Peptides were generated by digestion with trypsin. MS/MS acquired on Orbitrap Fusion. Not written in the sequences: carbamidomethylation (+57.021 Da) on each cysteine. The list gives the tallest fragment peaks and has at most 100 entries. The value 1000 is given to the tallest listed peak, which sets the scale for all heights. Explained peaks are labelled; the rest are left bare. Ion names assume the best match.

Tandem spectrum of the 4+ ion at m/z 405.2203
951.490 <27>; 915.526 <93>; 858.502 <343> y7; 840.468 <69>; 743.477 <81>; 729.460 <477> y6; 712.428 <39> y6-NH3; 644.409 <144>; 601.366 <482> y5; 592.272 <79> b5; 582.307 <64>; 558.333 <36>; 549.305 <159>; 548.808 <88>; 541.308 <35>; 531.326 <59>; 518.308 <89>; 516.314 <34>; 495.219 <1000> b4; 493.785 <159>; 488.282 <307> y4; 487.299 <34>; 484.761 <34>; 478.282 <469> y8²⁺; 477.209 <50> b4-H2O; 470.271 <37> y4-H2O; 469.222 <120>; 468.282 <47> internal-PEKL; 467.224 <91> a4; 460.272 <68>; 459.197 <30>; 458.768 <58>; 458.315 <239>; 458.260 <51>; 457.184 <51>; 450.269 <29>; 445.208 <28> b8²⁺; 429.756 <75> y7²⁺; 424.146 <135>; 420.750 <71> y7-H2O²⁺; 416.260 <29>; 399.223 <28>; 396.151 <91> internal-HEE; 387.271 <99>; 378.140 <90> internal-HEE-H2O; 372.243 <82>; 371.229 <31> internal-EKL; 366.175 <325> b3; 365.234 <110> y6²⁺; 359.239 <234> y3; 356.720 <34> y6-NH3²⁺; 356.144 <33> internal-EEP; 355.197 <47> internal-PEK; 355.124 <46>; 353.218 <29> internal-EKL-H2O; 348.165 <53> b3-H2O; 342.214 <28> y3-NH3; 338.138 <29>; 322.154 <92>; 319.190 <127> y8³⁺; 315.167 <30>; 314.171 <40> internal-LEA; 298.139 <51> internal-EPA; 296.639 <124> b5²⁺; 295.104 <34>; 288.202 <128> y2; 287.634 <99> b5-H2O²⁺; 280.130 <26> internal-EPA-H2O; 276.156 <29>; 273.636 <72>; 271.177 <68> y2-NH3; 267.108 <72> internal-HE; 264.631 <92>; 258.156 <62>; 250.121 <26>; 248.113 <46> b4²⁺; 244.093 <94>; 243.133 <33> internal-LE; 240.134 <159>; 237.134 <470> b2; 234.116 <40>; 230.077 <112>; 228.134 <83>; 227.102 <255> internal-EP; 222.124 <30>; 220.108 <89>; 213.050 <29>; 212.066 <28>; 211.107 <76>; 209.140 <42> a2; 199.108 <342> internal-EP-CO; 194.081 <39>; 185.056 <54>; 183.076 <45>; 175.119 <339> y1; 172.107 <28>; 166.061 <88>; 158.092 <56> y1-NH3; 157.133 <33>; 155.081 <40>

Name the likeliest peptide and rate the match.
VHEEPAPEKLEALR, confident, 99%
Further peaks fit a co-eluting peptide: VQAGDVLRVEK (3+, m/z 405.23): b2 228.13, y2 276.16, y4 531.33, y5 644.41, y6 743.48, y8 915.53